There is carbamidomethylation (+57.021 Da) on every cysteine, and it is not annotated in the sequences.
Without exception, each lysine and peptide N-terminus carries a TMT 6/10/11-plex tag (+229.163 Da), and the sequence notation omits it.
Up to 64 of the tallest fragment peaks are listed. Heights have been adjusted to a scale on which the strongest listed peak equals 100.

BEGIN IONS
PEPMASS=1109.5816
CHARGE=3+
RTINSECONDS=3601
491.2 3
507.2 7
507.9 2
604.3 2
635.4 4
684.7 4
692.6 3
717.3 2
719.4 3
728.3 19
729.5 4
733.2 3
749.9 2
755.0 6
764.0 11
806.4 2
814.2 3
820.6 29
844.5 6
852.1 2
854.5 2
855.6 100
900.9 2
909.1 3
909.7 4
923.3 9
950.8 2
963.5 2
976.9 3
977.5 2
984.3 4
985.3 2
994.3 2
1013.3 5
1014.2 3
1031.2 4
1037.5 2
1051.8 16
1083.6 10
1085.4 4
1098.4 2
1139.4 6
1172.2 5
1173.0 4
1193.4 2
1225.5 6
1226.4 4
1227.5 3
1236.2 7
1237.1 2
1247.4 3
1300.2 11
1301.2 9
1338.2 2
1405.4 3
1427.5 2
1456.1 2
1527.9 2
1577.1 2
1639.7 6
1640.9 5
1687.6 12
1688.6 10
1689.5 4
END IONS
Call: RQPSISDQQVSALPYSDQIQQPLTNQR
Estimated probability: 99%
Competing matches: none found
Modifications: only the fixed ones
Intensity explained: 38%
Protein match: Dual specificity tyrosine-phosphorylation-regulated kinase 1A (Dyrk1a, A1L341)
Organism: Mus musculus
Assigned peaks: b(13)++ (820.6) | y(6)+ (728.3) | b(17)++ (1051.8) | y(14)+ (1687.6) | b(12)++ (764.0) | b(21)++ (1300.2) | y(14)+ isotope (1688.6) | b(7)++ (507.2) | b(13)+ (1639.7) | y(10)+ (1225.5) | b(19)++ (1172.2) | b(7)+ (1013.3) | y(8)+ (984.3) | b(10)++ (684.7) | y(10)+ isotope (1226.4) | b(7)+ isotope (1014.2) | y(15)++ (900.9) | y(8)+ isotope (985.3) | y(12)+ (1427.5)

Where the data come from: Biological source: Mus musculus. Digest: trypsin. Acquired with CID fragmentation. Expect fragment mass errors of up to 0.5 m/z.